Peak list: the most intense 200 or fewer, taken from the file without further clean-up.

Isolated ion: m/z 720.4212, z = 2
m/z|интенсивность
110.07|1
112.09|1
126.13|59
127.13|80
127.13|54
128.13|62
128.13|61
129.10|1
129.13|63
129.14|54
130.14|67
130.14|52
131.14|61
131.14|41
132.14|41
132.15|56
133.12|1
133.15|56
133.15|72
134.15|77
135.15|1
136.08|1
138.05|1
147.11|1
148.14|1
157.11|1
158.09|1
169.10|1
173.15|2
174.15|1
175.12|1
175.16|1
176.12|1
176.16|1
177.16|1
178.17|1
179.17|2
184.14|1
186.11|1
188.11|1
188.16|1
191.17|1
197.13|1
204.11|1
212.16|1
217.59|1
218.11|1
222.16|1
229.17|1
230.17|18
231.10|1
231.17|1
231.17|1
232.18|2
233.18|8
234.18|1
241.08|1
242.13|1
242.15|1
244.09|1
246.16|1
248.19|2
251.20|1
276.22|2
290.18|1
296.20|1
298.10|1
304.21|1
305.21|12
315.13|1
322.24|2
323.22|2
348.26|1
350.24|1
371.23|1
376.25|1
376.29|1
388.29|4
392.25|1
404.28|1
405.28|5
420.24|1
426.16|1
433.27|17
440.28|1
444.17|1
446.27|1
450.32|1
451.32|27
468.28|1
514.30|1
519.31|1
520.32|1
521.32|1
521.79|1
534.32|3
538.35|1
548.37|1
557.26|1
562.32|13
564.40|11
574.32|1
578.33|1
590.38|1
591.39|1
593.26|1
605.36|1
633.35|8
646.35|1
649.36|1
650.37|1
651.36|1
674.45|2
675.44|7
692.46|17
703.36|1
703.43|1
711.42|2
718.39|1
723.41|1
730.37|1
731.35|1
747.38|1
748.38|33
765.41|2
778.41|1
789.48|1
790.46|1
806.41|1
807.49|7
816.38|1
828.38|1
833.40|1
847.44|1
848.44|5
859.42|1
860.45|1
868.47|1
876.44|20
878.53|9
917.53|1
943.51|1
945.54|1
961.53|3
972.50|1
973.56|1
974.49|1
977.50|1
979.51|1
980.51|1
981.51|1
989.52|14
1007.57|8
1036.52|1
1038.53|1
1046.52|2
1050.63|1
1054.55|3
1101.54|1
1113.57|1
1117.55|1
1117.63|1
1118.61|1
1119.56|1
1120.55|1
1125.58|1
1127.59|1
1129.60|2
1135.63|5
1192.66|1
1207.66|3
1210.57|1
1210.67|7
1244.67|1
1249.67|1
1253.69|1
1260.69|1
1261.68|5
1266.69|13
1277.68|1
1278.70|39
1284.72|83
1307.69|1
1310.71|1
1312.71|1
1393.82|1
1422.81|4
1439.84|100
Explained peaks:
precursor+: 1439.84
reporter: 127.13
reporter: 134.15
reporter: 133.15
reporter: 130.14
reporter: 129.13
reporter: 128.13
reporter: 131.14
reporter: 128.13
reporter: 126.13
reporter: 132.15
reporter: 133.15
reporter: 127.13
reporter: 129.14
reporter: 130.14
reporter: 132.14
reporter: 131.14
b(4)+: 748.38
y(1)+: 451.32
b(5)+: 876.44
y(3)+: 692.46
b(1)+: 433.27
b(6)+: 989.52
b(2)+: 562.32
whole tag: 305.21
y(2)+: 564.40
y(5)+: 878.53
y(6)+: 1007.57
b(3)+: 633.35
y(4)+: 807.49
y(3)-NH3+: 675.44
a(1)+: 405.28
a(5)+: 848.44
a(6)+: 961.53
a(2)+: 534.32
precursor-H2O++: 711.42
y(3)-H2O+: 674.45
a(3)+: 605.36
int ADQ: 315.13
int EADQ: 444.17
b(4)-NH3+: 731.35
b(5)-NH3+: 859.42
reporter: 135.15
b(6)-NH3+: 972.50
b(4)-H2O+: 730.37
y(4)-H2O+: 789.48
y(4)-NH3+: 790.46
Peptide matches:
1) (+304.21)-QEADQLK(+304.21) - 0.99
Chemical formula: C50[13C]14H108N12[15N]4O20
Error: +0.1 ppm
Share of listed intensity explained: 82%
Bonds covered: 6 of 6
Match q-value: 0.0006
Protein: Guanine nucleotide-binding protein G(I)/G(S)/G(T) subunit beta-1 (GNB1, A0A9F2QTW4)
Observed mass: 1438.828 Da
Residues the ladder does not order: none

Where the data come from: Sample from Python bivittatus. Sample conditions: material: heart ventricle tissue; mixed: pooled feeding timepoints (TMT multiplex). The protease here was trypsin. Instrument | Q Exactive HF-X. Charge deconvolution was applied to those fragments whose charge was readable.